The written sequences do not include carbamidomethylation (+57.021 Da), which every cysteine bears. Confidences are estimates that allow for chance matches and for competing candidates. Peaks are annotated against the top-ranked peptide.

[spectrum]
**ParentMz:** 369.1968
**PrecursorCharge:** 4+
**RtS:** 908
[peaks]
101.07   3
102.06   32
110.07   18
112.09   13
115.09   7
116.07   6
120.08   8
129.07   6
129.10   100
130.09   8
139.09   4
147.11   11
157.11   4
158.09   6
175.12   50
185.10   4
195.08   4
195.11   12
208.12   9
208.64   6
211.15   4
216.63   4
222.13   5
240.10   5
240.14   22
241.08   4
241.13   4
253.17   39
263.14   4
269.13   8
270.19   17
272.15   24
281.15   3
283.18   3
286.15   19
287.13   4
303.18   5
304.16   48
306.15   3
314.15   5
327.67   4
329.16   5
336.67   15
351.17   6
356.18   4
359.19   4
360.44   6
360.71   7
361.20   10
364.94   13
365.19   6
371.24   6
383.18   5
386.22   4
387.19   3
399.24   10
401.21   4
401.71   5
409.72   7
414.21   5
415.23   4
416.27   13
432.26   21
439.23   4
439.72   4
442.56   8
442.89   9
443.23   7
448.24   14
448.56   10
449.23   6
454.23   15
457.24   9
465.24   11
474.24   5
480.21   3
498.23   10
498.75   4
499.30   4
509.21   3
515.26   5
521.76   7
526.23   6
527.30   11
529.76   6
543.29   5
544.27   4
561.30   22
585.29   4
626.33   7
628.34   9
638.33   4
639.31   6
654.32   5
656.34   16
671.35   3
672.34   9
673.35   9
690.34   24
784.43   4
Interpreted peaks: 175.12 is y1 +R, 304.16 is y2 +E, 432.26 is y3 +K, 216.63 is y3++, 561.30 is y4 +E, 281.15 is y4++, 690.34 is y5 +E, 409.72 is y6++ +K, 474.24 is y7++ +E, 454.23 is y10+++ +REQ, 270.19 is b2 +LR, 399.24 is b3 +E, 527.30 is b4 +Q, 656.34 is b5 +E, 784.43 is b6 +K, 457.24 is b7++ +E, 521.76 is b8++ +E, 157.11 is y1-H2O, 158.09 is y1-NH3, 286.15 is y2-H2O, 287.13 is y2-NH3, 415.23 is y3-NH3, 208.12 is y3-NH3++, 543.29 is y4-H2O, 544.27 is y4-NH3, 272.15 is y4-H2O++, 672.34 is y5-H2O, 336.67 is y5-H2O++, 401.21 is y6-NH3++, 465.24 is y7-H2O++, 529.76 is y8-NH3++, 253.17 is b2-NH3, 638.33 is b5-H2O, 639.31 is b5-NH3, 448.24 is b7-H2O++, 371.24 is a3, 499.30 is a4, 628.34 is a5, 364.94 is precursor-NH3++++, 387.19 is int EKE, 414.21 is int REQ, 101.07 is imm(Q), 102.06 is imm(E), 112.09 is imm(R-NH3), 365.19 is precursor-NH3++++ isotope
Shortlist:
* LREQEKEEKER (very likely)
Formula: C60H104N20O23 | Calculated monoisotopic mass: 1472.7583 Da | Precursor mass error: -0.2 ppm | Protein: Hepatoma-derived growth factor-related protein 2 (HDGFL2, Q7Z4V5) | Taxon: Homo sapiens

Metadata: The sample was obtained from Homo sapiens. Experimental condition: material: cell line; strain: OVCA433. Proteins were proteolysed with trypsin. The peptide ions were fragmented by HCD.